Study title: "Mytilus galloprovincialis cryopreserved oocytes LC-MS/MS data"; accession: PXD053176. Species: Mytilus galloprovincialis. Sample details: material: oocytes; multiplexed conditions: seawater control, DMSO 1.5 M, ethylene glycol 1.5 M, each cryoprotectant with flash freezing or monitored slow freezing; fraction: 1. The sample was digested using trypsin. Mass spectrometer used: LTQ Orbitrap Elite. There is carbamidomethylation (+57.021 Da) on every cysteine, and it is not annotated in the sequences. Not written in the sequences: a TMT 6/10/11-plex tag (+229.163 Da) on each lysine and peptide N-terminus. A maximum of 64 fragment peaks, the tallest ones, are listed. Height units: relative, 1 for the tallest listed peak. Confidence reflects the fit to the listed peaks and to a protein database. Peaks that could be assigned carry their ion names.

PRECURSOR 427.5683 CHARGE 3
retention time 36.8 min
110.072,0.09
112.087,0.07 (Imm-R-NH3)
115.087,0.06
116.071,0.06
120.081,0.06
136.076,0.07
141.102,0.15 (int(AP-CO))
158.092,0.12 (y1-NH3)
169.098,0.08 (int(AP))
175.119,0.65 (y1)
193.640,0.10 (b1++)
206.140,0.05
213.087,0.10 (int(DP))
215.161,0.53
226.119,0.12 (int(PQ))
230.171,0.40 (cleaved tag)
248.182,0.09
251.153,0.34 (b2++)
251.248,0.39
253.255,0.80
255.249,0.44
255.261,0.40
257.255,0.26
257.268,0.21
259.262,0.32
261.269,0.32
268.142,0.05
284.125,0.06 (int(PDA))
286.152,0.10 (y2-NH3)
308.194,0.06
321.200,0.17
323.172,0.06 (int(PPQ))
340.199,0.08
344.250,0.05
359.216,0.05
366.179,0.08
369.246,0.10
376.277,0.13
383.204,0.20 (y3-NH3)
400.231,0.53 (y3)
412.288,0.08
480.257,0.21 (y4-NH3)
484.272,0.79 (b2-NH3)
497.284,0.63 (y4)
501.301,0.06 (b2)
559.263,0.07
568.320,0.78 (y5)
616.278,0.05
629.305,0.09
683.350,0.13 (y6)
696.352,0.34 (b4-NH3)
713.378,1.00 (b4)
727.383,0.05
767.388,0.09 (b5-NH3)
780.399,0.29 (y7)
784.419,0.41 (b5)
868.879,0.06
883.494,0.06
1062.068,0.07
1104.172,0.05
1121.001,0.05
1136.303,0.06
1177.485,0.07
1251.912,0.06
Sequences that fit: {"RDPDAPPQR": 0.99}
PTMs: only the fixed ones
Precursor error: -0.4 ppm
Intensity explained: 58%
Bond coverage: 7 of 8
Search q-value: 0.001
Species: Mytilus galloprovincialis
Observed mass: 1279.683 Da
Order not shown by the fragments: P7-Q8